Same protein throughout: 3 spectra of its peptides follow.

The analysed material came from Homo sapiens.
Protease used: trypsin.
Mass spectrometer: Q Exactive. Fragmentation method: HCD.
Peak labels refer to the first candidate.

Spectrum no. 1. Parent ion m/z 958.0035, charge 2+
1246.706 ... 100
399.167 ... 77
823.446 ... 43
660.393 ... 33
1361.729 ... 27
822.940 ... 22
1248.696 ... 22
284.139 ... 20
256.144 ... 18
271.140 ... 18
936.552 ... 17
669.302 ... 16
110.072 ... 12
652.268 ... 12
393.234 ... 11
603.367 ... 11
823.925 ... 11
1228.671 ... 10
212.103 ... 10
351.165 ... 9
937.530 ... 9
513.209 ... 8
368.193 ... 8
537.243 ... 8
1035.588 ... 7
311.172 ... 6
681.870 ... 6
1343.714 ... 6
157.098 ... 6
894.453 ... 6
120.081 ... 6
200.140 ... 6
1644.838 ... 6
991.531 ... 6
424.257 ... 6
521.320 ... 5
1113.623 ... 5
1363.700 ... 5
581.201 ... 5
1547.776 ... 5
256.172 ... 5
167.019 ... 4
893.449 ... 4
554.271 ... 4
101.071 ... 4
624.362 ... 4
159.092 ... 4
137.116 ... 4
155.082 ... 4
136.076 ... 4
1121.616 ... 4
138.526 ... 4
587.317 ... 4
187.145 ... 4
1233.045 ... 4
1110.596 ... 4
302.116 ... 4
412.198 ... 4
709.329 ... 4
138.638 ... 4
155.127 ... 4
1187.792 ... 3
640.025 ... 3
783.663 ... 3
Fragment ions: 155.13 (y1), 256.17 (y2), 393.23 (y3), 603.37 (y5), 660.39 (y6), 823.45 (y7), 936.55 (y8), 1035.59 (y9), 1246.71 (y11), 1361.73 (y12), 1644.84 (y14), 822.94 (y14++), 157.10 (b2), 271.14 (b3), 368.19 (b4), 554.27 (b5), 669.30 (b6), 137.12 (y1-H2O), 1228.67 (y11-H2O), 1343.71 (y12-H2O), 351.17 (b4-NH3), 537.24 (b5-NH3), 652.27 (b6-NH3), 155.08 (internal-GP), 212.10 (internal-NP), 256.14 (internal-PW-CO), 284.14 (internal-PW), 302.12 (internal-WD), 311.17 (internal-PNV), 399.17 (internal-PWD), 424.26 (internal-PNVL), 513.21 (internal-NPWD), 587.32 (internal-PNVLY), 709.33 (internal-PWDPNV), 110.07 (imm H), 136.08 (imm Y), 159.09 (imm W)
Sequence: VGNPWDPNVLYGPLHTK(+8.01), 0.99

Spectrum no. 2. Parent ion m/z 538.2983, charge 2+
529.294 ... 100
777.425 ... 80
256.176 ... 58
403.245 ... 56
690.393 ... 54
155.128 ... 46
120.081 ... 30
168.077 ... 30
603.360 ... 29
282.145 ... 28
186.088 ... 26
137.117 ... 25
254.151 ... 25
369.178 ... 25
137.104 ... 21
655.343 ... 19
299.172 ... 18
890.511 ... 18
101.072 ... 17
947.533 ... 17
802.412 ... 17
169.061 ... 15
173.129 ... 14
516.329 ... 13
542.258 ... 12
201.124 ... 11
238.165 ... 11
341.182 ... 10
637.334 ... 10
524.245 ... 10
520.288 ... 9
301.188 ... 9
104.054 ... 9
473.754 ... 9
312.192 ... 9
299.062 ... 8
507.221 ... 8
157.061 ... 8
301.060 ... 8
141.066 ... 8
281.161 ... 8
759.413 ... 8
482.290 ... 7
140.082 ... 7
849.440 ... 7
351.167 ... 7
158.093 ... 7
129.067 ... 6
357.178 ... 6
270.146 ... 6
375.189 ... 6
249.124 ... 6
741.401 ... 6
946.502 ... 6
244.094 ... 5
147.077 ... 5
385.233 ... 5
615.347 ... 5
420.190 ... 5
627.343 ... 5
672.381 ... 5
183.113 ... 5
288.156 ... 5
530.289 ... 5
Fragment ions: 155.13 (y1), 256.18 (y2), 403.25 (y3), 516.33 (y4), 603.36 (y5), 690.39 (y6), 777.43 (y7), 890.51 (y8), 947.53 (y9), 186.09 (b2), 299.17 (b3), 137.12 (y1-H2O), 238.17 (y2-H2O), 385.23 (y3-H2O), 672.38 (y6-H2O), 759.41 (y7-H2O), 168.08 (b2-H2O), 169.06 (b2-NH3), 281.16 (b3-H2O), 282.15 (b3-NH3), 369.18 (b4-NH3), 542.26 (b6-H2O), 655.34 (b7-H2O), 802.41 (b8-H2O), 101.07 (a1), 158.09 (a2), 529.29 (p-H2O++), 173.13 (internal-LS-CO), 183.11 (internal-LS-H2O), 201.12 (internal-LS), 249.12 (internal-FT), 270.15 (internal-LSS-H2O), 288.16 (internal-LSS), 375.19 (internal-LSSS), 120.08 (imm F)
Sequence: QGLSSSIFTK(+8.01), 0.99

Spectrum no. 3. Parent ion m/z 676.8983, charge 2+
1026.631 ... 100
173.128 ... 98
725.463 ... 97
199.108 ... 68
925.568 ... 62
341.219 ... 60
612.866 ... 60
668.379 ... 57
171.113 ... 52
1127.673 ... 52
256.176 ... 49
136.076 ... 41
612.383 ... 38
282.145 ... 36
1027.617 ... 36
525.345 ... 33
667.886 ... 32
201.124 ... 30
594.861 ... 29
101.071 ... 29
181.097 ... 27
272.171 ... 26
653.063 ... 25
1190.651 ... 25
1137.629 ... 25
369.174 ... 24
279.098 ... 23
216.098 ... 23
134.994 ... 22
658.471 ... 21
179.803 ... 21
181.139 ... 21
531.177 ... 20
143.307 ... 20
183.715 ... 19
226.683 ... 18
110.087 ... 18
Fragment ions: 256.18 (y2), 525.35 (y5), 612.38 (y6), 725.46 (y7), 925.57 (y9), 1026.63 (y10), 1127.67 (y11), 612.87 (y12++), 101.07 (a2), 667.89 (p-H2O++), 668.38 (p-NH3++), 171.11 (internal-VA), 173.13 (internal-SL-CO), 181.10 (internal-PT-H2O), 199.11 (internal-PT), 201.12 (internal-SL)
Sequence: GAPTTSLISVAVTK(+8.01), 0.99

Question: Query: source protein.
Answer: Alpha-aminoadipic semialdehyde dehydrogenase (ALDH7A1, P49419).

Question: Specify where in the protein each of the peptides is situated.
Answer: GAPTTSLISVAVTK (219-232), VGNPWDPNVLYGPLHTK (359-375), QGLSSSIFTK (453-462).

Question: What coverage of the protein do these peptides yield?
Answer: 41 of its 539 residues (8%).